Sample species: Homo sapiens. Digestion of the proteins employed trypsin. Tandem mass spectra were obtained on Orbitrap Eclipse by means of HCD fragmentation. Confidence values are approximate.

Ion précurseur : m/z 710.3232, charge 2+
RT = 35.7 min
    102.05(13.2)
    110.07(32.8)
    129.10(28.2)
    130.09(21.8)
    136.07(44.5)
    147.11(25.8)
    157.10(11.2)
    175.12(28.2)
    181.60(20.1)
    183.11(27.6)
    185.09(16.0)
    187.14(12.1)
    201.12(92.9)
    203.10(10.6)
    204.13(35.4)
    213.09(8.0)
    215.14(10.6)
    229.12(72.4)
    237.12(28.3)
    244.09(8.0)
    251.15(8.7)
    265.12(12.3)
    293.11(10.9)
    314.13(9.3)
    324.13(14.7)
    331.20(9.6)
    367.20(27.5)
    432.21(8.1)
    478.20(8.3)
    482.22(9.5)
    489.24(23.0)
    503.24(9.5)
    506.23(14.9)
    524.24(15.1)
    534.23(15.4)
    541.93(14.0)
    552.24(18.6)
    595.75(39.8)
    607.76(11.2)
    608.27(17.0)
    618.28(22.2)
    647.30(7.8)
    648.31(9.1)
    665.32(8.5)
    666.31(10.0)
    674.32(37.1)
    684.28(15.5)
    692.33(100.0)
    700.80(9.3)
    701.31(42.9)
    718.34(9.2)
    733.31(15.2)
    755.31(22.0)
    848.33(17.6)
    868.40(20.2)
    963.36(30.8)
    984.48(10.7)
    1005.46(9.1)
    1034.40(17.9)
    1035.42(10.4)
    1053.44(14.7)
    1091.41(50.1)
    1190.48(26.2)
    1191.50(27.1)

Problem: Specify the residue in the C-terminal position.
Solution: Lysine (K)

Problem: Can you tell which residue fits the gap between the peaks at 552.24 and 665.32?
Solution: Observed 113.08, residue mass 113.08, matched to leucine or isoleucine (L/I).

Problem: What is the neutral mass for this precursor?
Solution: The m/z less the proton mass (1.00728), all multiplied by 2, is 1418.632 Da.

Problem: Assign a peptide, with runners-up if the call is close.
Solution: EVEGHLASDDYGK
Estimated probability: 0.99

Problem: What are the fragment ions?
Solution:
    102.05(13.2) a1
    110.07(32.8) imm H
    129.10(28.2) y1-H2O
    130.09(21.8) y1-NH3
    136.07(44.5) imm Y
    147.11(25.8) y1
    157.10(11.2) ?
    175.12(28.2) ?
    181.60(20.1) ?
    183.11(27.6) ?
    185.09(16.0) ?
    187.14(12.1) ?
    201.12(92.9) a2
    203.10(10.6) ?
    204.13(35.4) y2
    213.09(8.0) ?
    215.14(10.6) ?
    229.12(72.4) b2
    237.12(28.3) ?
    244.09(8.0) ?
    251.15(8.7) int. HL
    265.12(12.3) ?
    293.11(10.9) ?
    314.13(9.3) ?
    324.13(14.7) int. EGH
    331.20(9.6) ?
    367.20(27.5) y3
    432.21(8.1) ?
    478.20(8.3) ?
    482.22(9.5) y4
    489.24(23.0) ?
    503.24(9.5) y9++
    506.23(14.9) ?
    524.24(15.1) a5
    534.23(15.4) b5-H2O
    541.93(14.0) ?
    552.24(18.6) b5
    595.75(39.8) ?
    607.76(11.2) ?
    608.27(17.0) ?
    618.28(22.2) ?
    647.30(7.8) b6-H2O
    648.31(9.1) ?
    665.32(8.5) b6
    666.31(10.0) ?
    674.32(37.1) ?
    684.28(15.5) y6
    692.33(100.0) ?
    700.80(9.3) ?
    701.31(42.9) precursor-H2O++
    718.34(9.2) b7-H2O
    733.31(15.2) ?
    755.31(22.0) y7
    848.33(17.6) ?
    868.40(20.2) y8
    963.36(30.8) ?
    984.48(10.7) ?
    1005.46(9.1) y9
    1034.40(17.9) ?
    1035.42(10.4) b10-H2O
    1053.44(14.7) b10
    1091.41(50.1) ?
    1190.48(26.2) ?
    1191.50(27.1) ?

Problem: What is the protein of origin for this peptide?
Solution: Spectrin alpha chain, non-erythrocytic 1 (SPTAN1, Q13813), residues 696 to 708.

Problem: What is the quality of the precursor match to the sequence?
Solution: Theory gives m/z 710.3230; the error is then +0.3 ppm.